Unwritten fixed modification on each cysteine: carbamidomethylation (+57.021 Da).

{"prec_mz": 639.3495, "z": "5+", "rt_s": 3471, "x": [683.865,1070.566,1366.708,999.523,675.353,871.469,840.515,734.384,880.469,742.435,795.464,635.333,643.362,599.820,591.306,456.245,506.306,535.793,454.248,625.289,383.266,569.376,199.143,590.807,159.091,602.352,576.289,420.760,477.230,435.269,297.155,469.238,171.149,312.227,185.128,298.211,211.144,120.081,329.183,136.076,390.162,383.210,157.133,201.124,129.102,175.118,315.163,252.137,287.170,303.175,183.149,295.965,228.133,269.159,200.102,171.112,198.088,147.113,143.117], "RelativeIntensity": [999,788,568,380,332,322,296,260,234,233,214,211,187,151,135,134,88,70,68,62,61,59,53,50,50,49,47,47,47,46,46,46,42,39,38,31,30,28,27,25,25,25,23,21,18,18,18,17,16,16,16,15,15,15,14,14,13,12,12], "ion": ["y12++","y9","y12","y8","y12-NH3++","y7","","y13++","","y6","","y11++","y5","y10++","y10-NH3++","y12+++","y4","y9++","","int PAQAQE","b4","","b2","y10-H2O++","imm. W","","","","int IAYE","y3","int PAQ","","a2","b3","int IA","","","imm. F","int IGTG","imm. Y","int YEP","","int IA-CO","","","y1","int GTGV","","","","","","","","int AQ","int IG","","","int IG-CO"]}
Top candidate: VVIAYEPVWAIGTGVVATPAQAQEVHAFLR
Est. probability: 0.99
Modifications: none | Calculated monoisotopic mass: 3191.7132 Da | Error: -0.6 ppm | Intensity explained: 81% | Backbone bonds with an ion: 15 of 29 | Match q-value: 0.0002 | Protein match: Plastid triose phosphate isomerase (A6XGS7)

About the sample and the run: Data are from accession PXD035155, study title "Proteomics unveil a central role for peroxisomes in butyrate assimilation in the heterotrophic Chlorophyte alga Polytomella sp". The specimen is from Polytomella sp. SAG 198.80. Sample conditions: strain: SAG 198.80; material: cells; medium: HAP medium with acetate (1 gC/L); time: exponential growth phase. The protease here was trypsin. The spectra were recorded on Q Exactive HF.